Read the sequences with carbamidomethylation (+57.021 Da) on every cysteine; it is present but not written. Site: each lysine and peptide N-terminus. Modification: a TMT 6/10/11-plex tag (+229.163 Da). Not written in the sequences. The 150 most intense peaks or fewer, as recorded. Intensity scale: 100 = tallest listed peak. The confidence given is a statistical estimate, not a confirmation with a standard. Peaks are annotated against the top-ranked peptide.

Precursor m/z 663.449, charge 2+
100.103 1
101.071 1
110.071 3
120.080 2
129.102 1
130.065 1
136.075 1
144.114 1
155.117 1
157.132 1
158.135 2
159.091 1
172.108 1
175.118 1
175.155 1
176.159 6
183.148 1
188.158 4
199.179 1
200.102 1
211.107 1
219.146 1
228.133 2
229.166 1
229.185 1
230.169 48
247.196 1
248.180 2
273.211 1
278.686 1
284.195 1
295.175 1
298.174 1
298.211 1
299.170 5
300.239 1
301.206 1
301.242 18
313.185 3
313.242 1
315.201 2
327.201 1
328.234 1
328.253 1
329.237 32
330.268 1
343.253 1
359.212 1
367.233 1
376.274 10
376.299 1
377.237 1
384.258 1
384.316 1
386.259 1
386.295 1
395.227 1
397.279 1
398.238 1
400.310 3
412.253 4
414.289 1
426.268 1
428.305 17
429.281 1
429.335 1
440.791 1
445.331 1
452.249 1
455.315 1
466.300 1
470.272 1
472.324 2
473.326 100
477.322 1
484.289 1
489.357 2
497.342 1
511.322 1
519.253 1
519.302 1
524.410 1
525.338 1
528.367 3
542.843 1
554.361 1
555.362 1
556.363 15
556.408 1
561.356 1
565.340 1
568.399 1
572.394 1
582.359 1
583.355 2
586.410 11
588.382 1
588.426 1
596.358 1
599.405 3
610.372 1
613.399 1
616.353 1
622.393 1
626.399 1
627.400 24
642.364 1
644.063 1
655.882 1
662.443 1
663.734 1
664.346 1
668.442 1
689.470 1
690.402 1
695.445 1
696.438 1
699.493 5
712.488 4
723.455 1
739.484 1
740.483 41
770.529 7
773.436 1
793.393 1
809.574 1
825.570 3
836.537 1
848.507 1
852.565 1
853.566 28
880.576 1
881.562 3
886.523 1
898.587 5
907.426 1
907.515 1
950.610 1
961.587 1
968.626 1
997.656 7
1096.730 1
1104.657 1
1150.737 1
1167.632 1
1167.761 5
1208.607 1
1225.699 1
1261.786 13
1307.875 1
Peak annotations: y(1) +K 376.274; y(2) +P 473.326; y(3) +I 586.410; y(4) +L 699.493; y(5) +A 770.529; y(6) +Q 898.587; y(7) +V 997.656; b(1) +V 329.237; b(2) +V 428.305; b(3) +Q 556.363; b(4) +A 627.400; b(5) +L 740.483; b(6) +I 853.566; b(7) +P 950.610; y(2)-H2O 455.315; y(3)-H2O 568.399; y(6)-NH3 881.562; b(4)-NH3 610.372; b(5)-NH3 723.455; b(6)-NH3 836.537; a(1) 301.242; a(2) 400.310; a(3) 528.367; a(4) 599.405; a(5) 712.488; a(6) 825.570; internal-QA-CO 172.108; internal-QA 200.102; internal-VQ 228.133; internal-ALI 298.211; internal-VQA 299.170; internal-QAL 313.185; internal-VQAL 412.253; internal-QALI 426.268; immonium Q 101.071; cleaved tag 230.169
Proposed sequence: VVQALIPK [99%]
Mods: only the fixed ones
Molecular formula: C57[13C]8H114N12[15N]2O14
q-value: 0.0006
Source protein: VWFA domain-containing protein (NEMVEDRAFT_v1g207953, A7S7E3)
Position in protein: 4055-4062
Measured neutral mass: 1324.883 Da

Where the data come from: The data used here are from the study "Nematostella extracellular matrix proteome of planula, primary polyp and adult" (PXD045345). This one is from Nematostella vectensis. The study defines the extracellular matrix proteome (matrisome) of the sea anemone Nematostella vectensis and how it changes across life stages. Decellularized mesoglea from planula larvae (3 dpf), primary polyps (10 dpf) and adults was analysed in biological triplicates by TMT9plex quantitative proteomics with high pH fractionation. Protease for the digest: trypsin. Tandem mass spectra were obtained on Q Exactive.